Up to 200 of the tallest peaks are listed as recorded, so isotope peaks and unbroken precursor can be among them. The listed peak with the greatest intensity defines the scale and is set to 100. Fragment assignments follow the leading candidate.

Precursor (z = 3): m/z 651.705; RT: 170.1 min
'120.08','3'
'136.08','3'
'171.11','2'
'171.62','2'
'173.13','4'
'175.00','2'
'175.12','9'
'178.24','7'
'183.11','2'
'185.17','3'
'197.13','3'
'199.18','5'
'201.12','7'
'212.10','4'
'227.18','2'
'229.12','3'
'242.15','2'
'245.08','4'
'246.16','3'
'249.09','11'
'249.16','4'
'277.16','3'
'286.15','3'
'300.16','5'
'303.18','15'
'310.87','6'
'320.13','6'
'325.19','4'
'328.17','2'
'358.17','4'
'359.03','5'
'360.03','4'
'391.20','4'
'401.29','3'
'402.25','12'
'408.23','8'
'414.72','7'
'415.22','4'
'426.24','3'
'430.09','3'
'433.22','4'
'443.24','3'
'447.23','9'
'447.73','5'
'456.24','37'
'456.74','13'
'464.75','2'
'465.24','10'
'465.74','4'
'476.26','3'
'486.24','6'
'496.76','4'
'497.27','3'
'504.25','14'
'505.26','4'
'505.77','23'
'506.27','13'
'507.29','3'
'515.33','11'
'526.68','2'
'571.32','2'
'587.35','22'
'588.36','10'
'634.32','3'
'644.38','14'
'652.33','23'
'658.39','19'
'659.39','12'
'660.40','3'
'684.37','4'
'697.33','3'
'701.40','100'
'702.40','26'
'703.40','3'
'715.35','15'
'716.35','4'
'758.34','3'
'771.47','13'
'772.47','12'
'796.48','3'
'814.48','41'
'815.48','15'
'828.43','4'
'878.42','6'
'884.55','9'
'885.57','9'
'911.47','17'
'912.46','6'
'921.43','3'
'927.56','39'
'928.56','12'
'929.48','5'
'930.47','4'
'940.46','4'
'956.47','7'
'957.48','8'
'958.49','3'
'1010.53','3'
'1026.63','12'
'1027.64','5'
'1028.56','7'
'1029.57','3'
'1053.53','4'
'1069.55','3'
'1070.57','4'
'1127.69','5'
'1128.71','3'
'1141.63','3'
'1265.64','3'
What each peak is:
  175.12 y1 +R
  401.29 y3 +LI
  587.35 y5 +GE
  658.39 y6 +A
  771.47 y7 +L
  884.55 y8 +L
  229.12 b2 +LD
  956.47 b9
  1069.55 b10 +L
  201.12 a2
  588.36 y5 isotope
  659.39 y6 isotope
  660.40 y6 2nd isotope
  772.47 y7 isotope
  957.48 b9 isotope
Match: LDENLTGNVLLLAGELIR - probable, 90%
Mods: none | Formula: C86H149N23O28 | Explained intensity: 15% | Bond coverage: 8 of 17 | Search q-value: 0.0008 | Source protein: HEAT repeat-containing protein 1 homolog (toe-1, Q23495) | Position in protein: 1133-1150 | Taxon: Caenorhabditis elegans | Order taken from the database: L1-D2, E3-V9, G14-E15
Probably mixed in: M[Oxidation]TALAPNLTVLLGELVGAR, 3+, precursor 652.37. Ions: y2 246.16, b2 249.09, y3 303.18, b3 320.13, y4 402.25, b5 504.25, y5 515.33, y6 644.38, y7 701.40, b7 715.35, y8 814.48, b8 828.43, y9 927.56, b9 929.48, y10 1026.63, y11 1127.69, b11 1141.63

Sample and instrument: The sample analysed here came from Caenorhabditis elegans. Conditions of this sample: material: whole body; genotype: wild type; treatment: Pseudomonas lurida MYb11; time: 12 h post L4 (young adult); medium: peptone-free medium plates. The peptides result from digestion with trypsin. Precursors were fragmented using HCD; instrument: Orbitrap Fusion Lumos.